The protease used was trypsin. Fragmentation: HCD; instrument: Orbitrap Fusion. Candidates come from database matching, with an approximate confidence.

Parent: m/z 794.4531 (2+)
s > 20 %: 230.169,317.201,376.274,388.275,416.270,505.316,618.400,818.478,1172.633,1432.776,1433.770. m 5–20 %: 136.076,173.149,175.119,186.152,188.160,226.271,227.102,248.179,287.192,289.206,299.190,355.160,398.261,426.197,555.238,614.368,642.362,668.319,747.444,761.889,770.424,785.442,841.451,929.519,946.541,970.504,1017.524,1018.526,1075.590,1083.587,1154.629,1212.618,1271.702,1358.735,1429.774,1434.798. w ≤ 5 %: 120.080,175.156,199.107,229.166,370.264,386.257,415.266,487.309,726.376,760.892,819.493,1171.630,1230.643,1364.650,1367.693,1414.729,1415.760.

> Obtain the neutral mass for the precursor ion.
The expression (m/z − 1.00728) × 2 evaluates to 1586.892 Da.

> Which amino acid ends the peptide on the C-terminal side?
K = lysine.

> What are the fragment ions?
376.274 (y(1)), 505.316 (y(2)), 618.400 (y(3)), 747.444 (y(4)), 818.478 (y(5)), 946.541 (y(6)), 1075.590 (y(7)), 1172.633 (y(8)), 1271.702 (y(9)), 317.201 (b(1)), 416.270 (b(2)), 642.362 (b(4)), 770.424 (b(5)), 841.451 (b(6)), 970.504 (b(7)), 1083.587 (b(8)), 1212.618 (b(9)), 487.309 (y(2)-H2O), 929.519 (y(6)-NH3), 1154.629 (y(8)-H2O), 398.261 (b(2)-H2O), 289.206 (a(1)), 388.275 (a(2)), 614.368 (a(4)), 785.442 (precursor-H2O 2+), 199.107 (internal PE-CO), 227.102 (internal PE), 355.160 (internal PEQ), 426.197 (internal PEQA), 555.238 (internal PEQAE), 668.319 (internal PEQAEL), 230.169 (intact tag)

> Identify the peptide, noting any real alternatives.
(+229.16)-SVPEQAELEK(+229.16) 99%